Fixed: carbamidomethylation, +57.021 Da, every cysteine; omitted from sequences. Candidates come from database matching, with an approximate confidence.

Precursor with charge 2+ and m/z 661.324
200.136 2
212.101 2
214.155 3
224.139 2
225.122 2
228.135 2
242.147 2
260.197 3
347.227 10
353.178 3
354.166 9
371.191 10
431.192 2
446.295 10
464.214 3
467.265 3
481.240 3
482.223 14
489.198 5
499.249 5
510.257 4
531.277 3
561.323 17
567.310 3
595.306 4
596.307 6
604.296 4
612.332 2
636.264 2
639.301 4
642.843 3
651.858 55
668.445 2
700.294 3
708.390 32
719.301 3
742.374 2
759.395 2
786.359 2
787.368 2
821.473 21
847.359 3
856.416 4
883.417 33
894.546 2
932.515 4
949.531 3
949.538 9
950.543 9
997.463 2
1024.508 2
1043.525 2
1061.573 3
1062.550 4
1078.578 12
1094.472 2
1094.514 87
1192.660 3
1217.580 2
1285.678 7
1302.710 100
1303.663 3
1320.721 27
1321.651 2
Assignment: NIPNPFEDFTK
Probability correct: 99%
Modifications: none
Bonds covered: 7 of 10
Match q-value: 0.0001
Source protein: Phospholipid-transporting ATPase DNF1 (DNF1, P32660)
Organism: Saccharomyces cerevisiae
Neutral mass: 1320.633 Da
Order taken from the database: D8-K11
Annotation: 1094.514: y9 | 883.417: y7 | 489.198: internal PFED | 604.296: y10(2+) | 510.257: y4 | 595.306: y10-H2O(2+) | 639.301: y5 | 700.294: internal PNPFED | 200.136: a2 | 228.135: b2 | 997.463: y8 | 786.359: y6 | 636.264: internal PFEDF

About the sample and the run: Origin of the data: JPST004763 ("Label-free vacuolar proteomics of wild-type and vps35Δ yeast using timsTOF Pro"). Organism: Saccharomyces cerevisiae. Sample details: strain: BY4741; material: isolated vacuoles; genotype: vps35 deletion; time: stationary phase. enzyme=trypsin. Instrument: timsTOF Pro.